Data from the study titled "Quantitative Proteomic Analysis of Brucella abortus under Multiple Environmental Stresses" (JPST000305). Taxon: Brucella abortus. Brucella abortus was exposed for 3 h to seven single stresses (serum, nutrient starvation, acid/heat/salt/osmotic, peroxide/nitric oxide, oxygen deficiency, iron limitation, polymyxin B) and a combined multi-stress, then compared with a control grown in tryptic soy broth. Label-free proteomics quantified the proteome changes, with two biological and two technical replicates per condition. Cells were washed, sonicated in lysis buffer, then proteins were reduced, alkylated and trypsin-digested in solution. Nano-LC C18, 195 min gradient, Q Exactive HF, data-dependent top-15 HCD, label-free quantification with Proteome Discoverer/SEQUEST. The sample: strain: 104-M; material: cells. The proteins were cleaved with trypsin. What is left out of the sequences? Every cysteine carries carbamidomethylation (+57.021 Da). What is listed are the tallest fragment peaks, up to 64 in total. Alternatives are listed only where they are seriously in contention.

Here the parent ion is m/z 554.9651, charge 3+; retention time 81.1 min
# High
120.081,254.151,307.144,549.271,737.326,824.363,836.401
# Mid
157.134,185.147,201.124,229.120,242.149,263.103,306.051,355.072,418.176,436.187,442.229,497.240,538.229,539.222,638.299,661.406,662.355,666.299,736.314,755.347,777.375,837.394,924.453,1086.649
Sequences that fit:
1. ALLQEALFDLLECK | 0.90
Modifications: only the fixed ones
Molecular formula: C75H123N17O23S
Monoisotopic mass: 1661.8698 Da
Precursor error: +2.2 ppm
Explained intensity: 52%
Bond coverage: 6 of 13
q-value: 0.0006
From protein: HTH merR-type domain-containing protein (BruAb1_0794, Q57DX2)
Species: Brucella abortus
Matched peaks:
120.081 immonium F
157.134 a2
201.124 int DL-28
229.120 int DL
242.149 int LQ
263.103 int FD
307.144 y2
418.176 y3-18
436.187 y3
442.229 int LQEA
549.271 y4
662.355 y5
777.375 y6
924.453 y7